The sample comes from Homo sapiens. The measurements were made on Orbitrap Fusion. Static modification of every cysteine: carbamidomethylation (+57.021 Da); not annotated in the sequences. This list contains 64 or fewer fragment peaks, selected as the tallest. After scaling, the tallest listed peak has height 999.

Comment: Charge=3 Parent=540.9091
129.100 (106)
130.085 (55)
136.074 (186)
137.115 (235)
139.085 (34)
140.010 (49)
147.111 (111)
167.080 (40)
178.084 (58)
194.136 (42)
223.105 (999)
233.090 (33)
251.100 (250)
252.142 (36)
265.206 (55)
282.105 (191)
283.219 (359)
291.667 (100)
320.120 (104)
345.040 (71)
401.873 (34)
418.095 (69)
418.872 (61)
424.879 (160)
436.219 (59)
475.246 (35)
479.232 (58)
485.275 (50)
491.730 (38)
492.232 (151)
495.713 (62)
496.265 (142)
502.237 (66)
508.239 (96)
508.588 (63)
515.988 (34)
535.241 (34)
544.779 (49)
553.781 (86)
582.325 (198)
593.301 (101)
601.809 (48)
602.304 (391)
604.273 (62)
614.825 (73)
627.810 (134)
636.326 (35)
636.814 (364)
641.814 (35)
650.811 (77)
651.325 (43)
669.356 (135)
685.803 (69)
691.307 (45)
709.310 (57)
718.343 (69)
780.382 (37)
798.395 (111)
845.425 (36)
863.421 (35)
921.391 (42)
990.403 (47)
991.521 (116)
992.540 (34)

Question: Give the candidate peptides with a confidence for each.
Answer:
* SYS(ph)PDGK(+8)ESPSDK(+8)K, confident, 99%

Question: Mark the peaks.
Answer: 129.10 (y1-H2O) | 130.09 (y1-NH3) | 136.07 (Y immonium) | 147.11 (y1) | 194.14 (internal-GK(+8)) | 223.11 (a2) | 233.09 (b2-H2O) | 251.10 (b2) | 252.14 (internal-DK(+8)) | 265.21 (y2-H2O) | 283.22 (y2) | 291.67 (y5²⁺) | 320.12 (b3-H3PO4) | 401.87 (y11³⁺) | 418.10 (b3) | 436.22 (internal-PSDK(+8)) | 485.28 (y4) | 496.27 (y9²⁺) | 508.24 (parent-H3PO4³⁺) | 544.78 (y10-H2O²⁺) | 553.78 (y10²⁺) | 582.33 (y5) | 593.30 (y11-H2O²⁺) | 602.30 (y11²⁺) | 636.81 (y12-H3PO4²⁺) | 669.36 (y6) | 685.80 (y12²⁺) | 718.34 (y13-H3PO4²⁺) | 780.38 (y7-H2O) | 798.40 (y7) | 991.52 (y9) | 992.54 (y9 iso1)